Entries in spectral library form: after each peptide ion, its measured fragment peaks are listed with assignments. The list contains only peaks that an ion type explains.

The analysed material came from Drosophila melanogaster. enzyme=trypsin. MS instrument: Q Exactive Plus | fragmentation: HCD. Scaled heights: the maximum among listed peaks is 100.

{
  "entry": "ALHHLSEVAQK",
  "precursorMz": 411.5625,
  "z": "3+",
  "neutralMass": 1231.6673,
  "ms2": [[86.097, 100, "imm. L/I"], [101.071, 17, "imm. Q"], [102.056, 14, "imm. E"], [110.072, 32, "imm. H"], [129.102, 59, "y1-H2O"], [130.086, 23, "y1-NH3"], [143.118, 17, "internal VA-CO"], [147.113, 47, "y1"], [157.134, 63, "a2"], [171.113, 7, "internal VA"], [173.129, 8, "internal LS-CO"], [185.129, 13, "b2"], [200.103, 6, "internal AQ"], [201.123, 4, "internal LS"], [251.151, 13, "internal LH"], [257.161, 5, "y2-H2O"], [258.145, 13, "y2-NH3"], [275.125, 15, "internal HH"], [275.171, 7, "y2"], [286.668, 4, "b5 2+"], [322.188, 11, "b3"], [330.185, 9, "b6 2+"], [346.209, 22, "y3"], [385.701, 7, "b7-H2O 2+"], [388.210, 6, "internal LHH"], [394.707, 15, "b7 2+"], [405.560, 13, "prec-H2O 3+"], [444.240, 9, "b8 2+"], [445.276, 17, "y4"], [456.250, 18, "y8 2+"], [459.246, 15, "b4"], [515.775, 5, "y9-H2O 2+"], [524.780, 42, "y9 2+"], [572.333, 4, "b5"], [574.320, 11, "y5"], [661.353, 16, "y6"], [774.436, 9, "y7"], [788.406, 10, "b7"], [911.495, 9, "y8"]]
}
Estimated confidence: very high

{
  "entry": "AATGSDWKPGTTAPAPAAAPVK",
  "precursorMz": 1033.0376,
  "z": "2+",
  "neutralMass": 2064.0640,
  "ms2": [[147.113, 7, "y1"], [159.092, 2, "imm. W"], [169.097, 3, "internal AP"], [169.134, 2, "internal PV-CO"], [197.129, 4, "internal PV"], [240.134, 4, "internal APA"], [302.114, 2, "internal DW"], [311.171, 2, "internal APAA"], [315.182, 10, "internal WK"], [343.234, 30, "y3"], [361.135, 4, "internal TGSD"], [414.271, 11, "y4"], [446.169, 2, "internal GSDW"], [479.261, 3, "internal PAPAAA"], [485.200, 7, "b6-H2O"], [485.307, 3, "y5"], [503.208, 8, "b6"], [624.851, 4, "y14 2+"], [653.400, 14, "y7"], [661.295, 11, "a7"], [671.278, 14, "b7-H2O"], [688.896, 11, "y15 2+"], [689.288, 16, "b7"], [781.938, 14, "y16 2+"], [799.375, 2, "b8-H2O"], [817.382, 13, "b8"], [821.490, 14, "y9"], [892.524, 3, "y10"], [911.479, 3, "y19 2+"], [962.003, 3, "y20 2+"], [962.503, 7, "y20 2+ iso1"], [993.576, 5, "y11"], [1024.037, 8, "prec-H2O 2+"], [1151.649, 3, "y13"], [1173.555, 2, "b12"], [1244.594, 5, "b13"], [1248.694, 100, "y14"], [1376.789, 8, "y15"], [1412.681, 7, "b15"], [1562.876, 3, "y16"], [1651.799, 4, "b18"], [1722.849, 13, "b19"]]
}
Estimated confidence: very high

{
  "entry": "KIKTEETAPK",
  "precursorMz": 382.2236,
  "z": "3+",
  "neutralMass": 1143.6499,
  "ms2": [[84.045, 9, "imm. E-H2O"], [84.081, 95, "imm. K-NH3"], [86.097, 27, "imm. L/I"], [101.108, 4, "a1"], [102.056, 12, "imm. E"], [129.102, 100, "y1-H2O"], [130.087, 14, "y1-NH3"], [147.113, 28, "y1"], [226.155, 5, "y2-H2O"], [227.139, 3, "y2-NH3"], [242.186, 3, "b2"], [244.166, 22, "y2"], [315.204, 4, "y3"], [376.548, 53, "prec-NH3 3+"], [416.250, 7, "y4"], [452.243, 7, "y8 2+"], [499.780, 6, "b9 2+"], [508.784, 12, "y9 2+"], [545.292, 3, "y5"], [775.383, 9, "y7"]]
}
Estimated confidence: very high